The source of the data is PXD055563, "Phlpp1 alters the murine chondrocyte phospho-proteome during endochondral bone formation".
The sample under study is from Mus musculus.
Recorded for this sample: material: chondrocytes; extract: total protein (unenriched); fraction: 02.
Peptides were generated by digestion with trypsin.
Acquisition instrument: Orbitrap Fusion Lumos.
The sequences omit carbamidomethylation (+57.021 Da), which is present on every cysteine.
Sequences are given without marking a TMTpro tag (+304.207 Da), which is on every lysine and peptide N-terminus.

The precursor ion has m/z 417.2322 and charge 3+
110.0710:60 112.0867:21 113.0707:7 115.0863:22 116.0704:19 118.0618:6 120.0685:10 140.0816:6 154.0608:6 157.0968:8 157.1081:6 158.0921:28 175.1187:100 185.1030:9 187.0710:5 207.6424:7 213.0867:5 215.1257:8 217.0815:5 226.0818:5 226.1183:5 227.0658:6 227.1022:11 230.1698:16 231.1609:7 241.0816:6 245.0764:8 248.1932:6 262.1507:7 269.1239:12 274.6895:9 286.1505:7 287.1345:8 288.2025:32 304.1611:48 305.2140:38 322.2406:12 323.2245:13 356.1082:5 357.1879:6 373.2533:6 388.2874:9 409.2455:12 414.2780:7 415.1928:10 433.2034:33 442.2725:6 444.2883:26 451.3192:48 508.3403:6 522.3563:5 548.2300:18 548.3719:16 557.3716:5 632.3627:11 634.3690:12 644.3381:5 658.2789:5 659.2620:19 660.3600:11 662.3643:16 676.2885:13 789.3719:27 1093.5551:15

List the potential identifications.
* RLQDEER: 0.99

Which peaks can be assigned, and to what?
imm R-NH3 at 112.09, y1-H2O+ at 157.11, y1-NH3+ at 158.09, y1+ at 175.12, b1++ at 231.16, y2-H2O+ at 286.15, y2-NH3+ at 287.13, y2+ at 304.16, intact tag at 305.21, b4++ at 409.25, y3-H2O+ at 415.19, y3+ at 433.20, y4+ at 548.23, b2-NH3+ at 557.37, y5-H2O+ at 658.28, y5-NH3+ at 659.26, y5+ at 676.29, y6+ at 789.37

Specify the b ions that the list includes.
b1 and b4.

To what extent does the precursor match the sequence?
The calculated m/z comes out at 417.2322, for an error of +0.1 ppm.

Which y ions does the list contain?
y1, y2, y3, y4, y5 and y6.

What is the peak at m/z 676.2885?
At m/z 676.2885 the ion is y5+, which denotes the last 5 residues (QDEER), charge 1+.